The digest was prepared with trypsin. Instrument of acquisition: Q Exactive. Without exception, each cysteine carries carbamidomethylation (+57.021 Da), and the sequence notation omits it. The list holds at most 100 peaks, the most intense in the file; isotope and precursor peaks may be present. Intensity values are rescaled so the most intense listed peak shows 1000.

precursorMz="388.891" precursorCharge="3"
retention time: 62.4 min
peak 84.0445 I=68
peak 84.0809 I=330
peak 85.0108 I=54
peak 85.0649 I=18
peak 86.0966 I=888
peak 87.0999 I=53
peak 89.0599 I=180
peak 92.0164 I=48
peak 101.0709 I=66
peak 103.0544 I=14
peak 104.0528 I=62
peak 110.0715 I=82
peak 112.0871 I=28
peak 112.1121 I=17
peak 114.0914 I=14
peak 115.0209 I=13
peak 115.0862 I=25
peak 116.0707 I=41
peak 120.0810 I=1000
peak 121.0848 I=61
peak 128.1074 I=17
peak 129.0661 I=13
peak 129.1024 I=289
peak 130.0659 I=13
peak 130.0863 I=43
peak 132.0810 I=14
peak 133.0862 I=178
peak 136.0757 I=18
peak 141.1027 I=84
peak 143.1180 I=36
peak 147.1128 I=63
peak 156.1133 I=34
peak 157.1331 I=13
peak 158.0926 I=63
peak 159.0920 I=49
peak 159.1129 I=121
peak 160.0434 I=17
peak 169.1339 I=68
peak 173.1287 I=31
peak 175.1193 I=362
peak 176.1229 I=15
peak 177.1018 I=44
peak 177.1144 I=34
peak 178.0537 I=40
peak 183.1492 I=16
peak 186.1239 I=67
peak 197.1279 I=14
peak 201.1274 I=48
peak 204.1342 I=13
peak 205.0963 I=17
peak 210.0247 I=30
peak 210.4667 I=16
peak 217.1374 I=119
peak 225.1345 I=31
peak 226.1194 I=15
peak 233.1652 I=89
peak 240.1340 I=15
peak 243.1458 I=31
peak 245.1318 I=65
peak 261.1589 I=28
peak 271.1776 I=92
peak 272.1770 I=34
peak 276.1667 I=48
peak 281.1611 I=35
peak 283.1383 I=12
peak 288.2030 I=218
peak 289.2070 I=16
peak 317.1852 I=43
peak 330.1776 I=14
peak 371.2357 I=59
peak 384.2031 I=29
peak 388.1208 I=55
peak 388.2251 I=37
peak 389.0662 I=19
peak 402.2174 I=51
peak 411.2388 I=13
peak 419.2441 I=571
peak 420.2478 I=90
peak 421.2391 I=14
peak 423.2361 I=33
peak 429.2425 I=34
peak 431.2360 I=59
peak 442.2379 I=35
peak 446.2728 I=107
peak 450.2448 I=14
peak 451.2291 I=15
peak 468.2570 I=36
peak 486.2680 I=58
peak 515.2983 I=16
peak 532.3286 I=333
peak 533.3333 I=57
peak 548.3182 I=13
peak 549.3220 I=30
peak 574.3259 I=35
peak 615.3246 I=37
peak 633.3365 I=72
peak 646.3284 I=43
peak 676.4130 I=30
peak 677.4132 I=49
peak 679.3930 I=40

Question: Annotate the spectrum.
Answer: Imm-K-17 = 84.0809 | Imm-L/I = 86.0966 | Imm-L/I iso1 = 87.0999 | Imm-M = 104.0528 | Imm-R-17 = 112.0871 | Imm-F = 120.0810 | Imm-F iso1 = 121.0848 | y1-17 = 158.0926 | y1 = 175.1193 | y1 iso1 = 176.1229 | internal GF-28 = 177.1018 | b2 = 186.1239 | internal GF = 205.0963 | internal LM-28 = 217.1374 | b3-18 = 225.1345 | b3-17 = 226.1194 | internal FL-28 = 233.1652 | b3 = 243.1458 | internal LM = 245.1318 | internal FL = 261.1589 | y2-17 = 271.1776 | y2 = 288.2030 | y2 iso1 = 289.2070 | b4 = 330.1776 | y3-17 = 402.2174 | b5-18 = 411.2388 | y3 = 419.2441 | y3 iso1 = 420.2478 | b5 = 429.2425 | b6-18 = 468.2570 | b6 = 486.2680 | y4-17 = 515.2983 | y4 = 532.3286 | y4 iso1 = 533.3333 | b7-18 = 615.3246 | b7 = 633.3365 | y5 = 679.3930

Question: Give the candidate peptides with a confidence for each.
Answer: GKGSVGFLMLR (almost certain)

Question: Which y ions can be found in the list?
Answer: y1, y2, y3, y4 and y5.

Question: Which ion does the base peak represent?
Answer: m/z 120.0810: Imm-F, the immonium ion of phenylalanine.

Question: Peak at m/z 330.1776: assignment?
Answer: The peak at m/z 330.1776 belongs to b4, i.e. the first 4 residues (GKGS), charge 1+.

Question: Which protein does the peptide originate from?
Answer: aspartate--tRNA ligase (BN1205_046930, V4ZGI5), residues 341 to 351.